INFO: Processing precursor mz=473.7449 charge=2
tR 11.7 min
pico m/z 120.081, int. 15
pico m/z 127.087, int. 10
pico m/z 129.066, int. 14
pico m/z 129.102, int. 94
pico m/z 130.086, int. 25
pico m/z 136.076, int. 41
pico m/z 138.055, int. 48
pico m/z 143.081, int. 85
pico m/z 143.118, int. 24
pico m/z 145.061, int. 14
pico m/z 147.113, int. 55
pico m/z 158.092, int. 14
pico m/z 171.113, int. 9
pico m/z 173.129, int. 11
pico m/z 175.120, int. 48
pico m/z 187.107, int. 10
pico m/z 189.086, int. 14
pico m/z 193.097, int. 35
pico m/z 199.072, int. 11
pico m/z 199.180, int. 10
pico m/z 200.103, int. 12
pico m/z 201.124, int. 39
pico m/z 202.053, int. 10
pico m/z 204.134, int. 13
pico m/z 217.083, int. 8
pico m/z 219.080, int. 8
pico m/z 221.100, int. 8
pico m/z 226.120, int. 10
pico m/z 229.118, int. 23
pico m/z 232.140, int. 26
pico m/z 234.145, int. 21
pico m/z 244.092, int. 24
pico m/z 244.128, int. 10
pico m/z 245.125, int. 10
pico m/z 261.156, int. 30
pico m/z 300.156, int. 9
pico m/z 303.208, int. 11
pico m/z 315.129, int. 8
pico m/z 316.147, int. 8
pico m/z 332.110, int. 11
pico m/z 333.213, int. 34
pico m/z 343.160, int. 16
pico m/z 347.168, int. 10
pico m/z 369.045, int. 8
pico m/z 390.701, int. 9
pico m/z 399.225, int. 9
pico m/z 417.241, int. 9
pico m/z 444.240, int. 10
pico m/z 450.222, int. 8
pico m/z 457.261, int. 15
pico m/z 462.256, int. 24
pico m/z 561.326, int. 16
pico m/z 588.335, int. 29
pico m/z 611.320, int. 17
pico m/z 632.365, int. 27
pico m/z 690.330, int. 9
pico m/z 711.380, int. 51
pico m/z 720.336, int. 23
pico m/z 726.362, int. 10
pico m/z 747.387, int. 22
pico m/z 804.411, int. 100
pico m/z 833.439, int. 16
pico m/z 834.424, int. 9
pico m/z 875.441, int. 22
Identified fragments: 129.10 -> y_1-H2O, 130.09 -> y_1-NH3, 143.08 -> b_2, 147.11 -> y_1, 200.10 -> b_3, 234.15 -> y_2, 244.09 -> internal AGD, 300.16 -> internal AVE, 315.13 -> b_4, 333.21 -> y_3, 343.16 -> internal GDAV, 399.23 -> internal AVEV, 444.24 -> y_4-H2O, 462.26 -> y_4, 561.33 -> y_5, 632.37 -> y_6, 747.39 -> y_7, 804.41 -> y_8, 875.44 -> y_9
Candidate sequences: {"AAGDAVEVSK": "confident"}
Modifications: none
Molecular formula: C39H67N11O16
Error: -1.6 ppm
Backbone bonds with an ion: 9 of 9
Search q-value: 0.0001
Source protein: Mitochondrial import receptor subunit TOM9-2 (TOM9-2, Q9FNC9)
Position in protein: 34-43
Organism: Arabidopsis thaliana

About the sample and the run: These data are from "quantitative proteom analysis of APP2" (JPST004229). The material is from Arabidopsis thaliana. Digest: trypsin. MS2 spectra: HCD, acquired on Orbitrap Exploris 480.